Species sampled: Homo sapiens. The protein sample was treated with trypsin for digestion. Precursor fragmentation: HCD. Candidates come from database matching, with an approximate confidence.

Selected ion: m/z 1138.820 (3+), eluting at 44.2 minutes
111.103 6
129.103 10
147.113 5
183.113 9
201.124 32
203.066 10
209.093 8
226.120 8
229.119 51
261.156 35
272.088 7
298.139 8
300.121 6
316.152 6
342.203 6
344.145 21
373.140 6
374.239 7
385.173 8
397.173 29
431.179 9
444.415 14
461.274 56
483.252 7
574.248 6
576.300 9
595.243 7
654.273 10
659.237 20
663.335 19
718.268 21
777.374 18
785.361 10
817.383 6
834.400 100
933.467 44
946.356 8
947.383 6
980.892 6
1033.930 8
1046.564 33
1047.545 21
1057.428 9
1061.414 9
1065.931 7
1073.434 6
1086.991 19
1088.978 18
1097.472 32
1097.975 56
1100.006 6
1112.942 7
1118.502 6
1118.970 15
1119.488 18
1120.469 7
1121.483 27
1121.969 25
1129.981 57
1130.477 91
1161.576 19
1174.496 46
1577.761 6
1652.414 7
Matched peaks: a1+ 129.103, y1+ 147.113, y2+ 261.156, int LDS-H2O 298.139, int PSD 300.121, int LDS 316.152, int DLD 344.145, y3+ 374.239, int DPPS 397.173, int DLDS 431.179, y4+ 461.274, y5+ 576.300, y6+ 663.335, y7+ 777.374, y8-NH3+ 817.383, y8+ 834.400, y9+ 933.467, y10+ 1046.564, y11+ 1161.576
Putative peptide: [Carbamyl]-LDLDSSTASFDPPSDMDSEAEDLVGNSDSLNK [good, 90%]
PTMs: carbamylation on the N-terminus; Elemental formula: C139H216N36O62S; Calculated mass: 3413.4576 Da; Bonds covered: 11 of 31; Protein: Golgin subfamily A member 4 (GOLGA4, Q13439); Organism: Homo sapiens; Observed mass: 3413.438 Da